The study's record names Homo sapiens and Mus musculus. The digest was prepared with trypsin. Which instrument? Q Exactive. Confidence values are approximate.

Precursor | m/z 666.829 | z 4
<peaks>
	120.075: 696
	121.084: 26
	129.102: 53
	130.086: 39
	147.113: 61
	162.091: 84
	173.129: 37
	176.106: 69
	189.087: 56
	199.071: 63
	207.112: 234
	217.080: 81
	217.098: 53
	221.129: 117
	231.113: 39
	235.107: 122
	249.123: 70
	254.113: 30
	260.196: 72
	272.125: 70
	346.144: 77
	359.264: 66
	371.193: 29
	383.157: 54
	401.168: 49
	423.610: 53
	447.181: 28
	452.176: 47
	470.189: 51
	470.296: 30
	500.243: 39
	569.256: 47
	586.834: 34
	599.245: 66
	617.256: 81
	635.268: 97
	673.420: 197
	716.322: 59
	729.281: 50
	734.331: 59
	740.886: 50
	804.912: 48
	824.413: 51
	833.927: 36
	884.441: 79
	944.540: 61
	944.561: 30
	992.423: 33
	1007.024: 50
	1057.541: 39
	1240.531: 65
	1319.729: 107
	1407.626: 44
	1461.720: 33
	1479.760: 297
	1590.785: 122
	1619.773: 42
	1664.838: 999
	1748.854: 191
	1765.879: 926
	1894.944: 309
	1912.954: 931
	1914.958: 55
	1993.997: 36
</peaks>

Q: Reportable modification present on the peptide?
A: Yes, the following: carbamidomethylation on C12 and deamidation on N17.

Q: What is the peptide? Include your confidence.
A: FSESTTVFTGQC[Carbamidomethyl]FIDRN[Deamidated]GKEVLK (0.98)

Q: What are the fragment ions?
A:
y(1): 147.113
y(2): 260.196
y(3): 359.264
y(6): 673.420
y(10)(2+): 586.834
y(11): 1319.729
y(12): 1479.760
y(14): 1664.838
y(15): 1765.879
y(16): 1912.954
b(2): 235.107
y(1)-18: 129.102
y(1)-17: 130.086
y(4)-18: 470.296
y(13)-17: 1590.785
y(14)-17(2+): 824.413
y(15)-17: 1748.854
y(16)-18: 1894.944
y(17)-18: 1993.997
b(2)-18: 217.098
b(6)-18: 635.268
b(7)-18: 734.331
a(2): 207.112
int(ST): 189.087
int(SE-18): 199.071
int(SE): 217.080
int(FT-28): 221.129
int(FT-18): 231.113
int(FT): 249.123
int(IDRN[Deamidated]): 500.243

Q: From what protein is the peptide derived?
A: Avidin (AVD, P02701, Gallus gallus), residues 96 to 118.

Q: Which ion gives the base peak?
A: The annotation at m/z 1664.838 is y(14), which stands for the last 14 residues (GQCFIDRNGKEVLK), charge 1+.

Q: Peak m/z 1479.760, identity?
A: The signal at m/z 1479.760 corresponds to y(12), namely the last 12 residues (CFIDRNGKEVLK), charge 1+.